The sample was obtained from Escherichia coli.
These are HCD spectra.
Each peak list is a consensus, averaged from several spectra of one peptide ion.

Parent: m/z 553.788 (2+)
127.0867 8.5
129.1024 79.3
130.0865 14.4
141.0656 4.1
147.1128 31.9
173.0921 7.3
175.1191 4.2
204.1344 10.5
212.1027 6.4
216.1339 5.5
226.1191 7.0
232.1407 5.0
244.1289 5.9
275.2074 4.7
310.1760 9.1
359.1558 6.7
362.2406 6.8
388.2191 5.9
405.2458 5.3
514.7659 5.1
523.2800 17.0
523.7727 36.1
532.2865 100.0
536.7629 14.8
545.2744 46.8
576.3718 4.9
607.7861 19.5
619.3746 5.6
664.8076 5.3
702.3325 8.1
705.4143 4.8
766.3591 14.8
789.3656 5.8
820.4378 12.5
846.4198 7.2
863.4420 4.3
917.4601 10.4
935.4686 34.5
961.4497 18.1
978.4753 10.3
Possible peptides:
1. KDDETLSK(carb)K (favoured, 70%)
2. (carb)-KDDETLSKK (outside chance, 20%)
3. K(carb)DDETLSKK (outside chance, 5%)
From protein: Phosphoglycerate kinase (pgk, P0A799) | Organism: Escherichia coli
Peak annotations, taking the likeliest candidate: 129.1024 is y1-H2O, 130.0865 is y1-NH3, 147.1128 is y1, 216.1339 is a2, 226.1191 is b2-H2O, 244.1289 is b2, 359.1558 is b3, 388.2191 is y3-NH3, 405.2458 is y3, 545.2744 is precursor-NH3^2, 619.3746 is y5, 702.3325 is b6, 789.3656 is b7, 846.4198 is y7-NH3, 863.4420 is y7, 961.4497 is y8-NH3, 978.4753 is y8